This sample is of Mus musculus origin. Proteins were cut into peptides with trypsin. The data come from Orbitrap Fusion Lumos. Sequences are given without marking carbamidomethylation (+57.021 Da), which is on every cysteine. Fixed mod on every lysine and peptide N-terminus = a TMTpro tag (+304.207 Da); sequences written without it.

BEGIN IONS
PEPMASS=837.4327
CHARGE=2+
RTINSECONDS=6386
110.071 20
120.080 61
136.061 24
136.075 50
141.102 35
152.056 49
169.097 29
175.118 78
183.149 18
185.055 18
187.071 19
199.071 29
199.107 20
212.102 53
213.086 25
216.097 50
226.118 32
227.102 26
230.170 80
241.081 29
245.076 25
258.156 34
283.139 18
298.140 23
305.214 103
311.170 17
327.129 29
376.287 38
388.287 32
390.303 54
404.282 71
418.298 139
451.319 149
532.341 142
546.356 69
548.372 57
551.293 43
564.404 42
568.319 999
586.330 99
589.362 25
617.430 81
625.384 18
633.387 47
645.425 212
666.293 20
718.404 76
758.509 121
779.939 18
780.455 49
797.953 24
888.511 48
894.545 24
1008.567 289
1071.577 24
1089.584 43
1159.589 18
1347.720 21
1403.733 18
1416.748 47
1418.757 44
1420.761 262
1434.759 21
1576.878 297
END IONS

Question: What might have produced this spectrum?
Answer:
#1 LQSFLDPNVT(+79.97)R (prob. 0.99)

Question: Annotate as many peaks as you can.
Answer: 175.118: y1, 666.293: y5, 418.298: b1, 546.356: b2, 633.387: b3, 780.455: b4, 1008.567: b6, 258.156: y2-98, 568.319: y5-98, 390.303: a1, 311.170: int. PNV, 327.129: int. DPN, 120.080: immonium F, 305.214: intact tag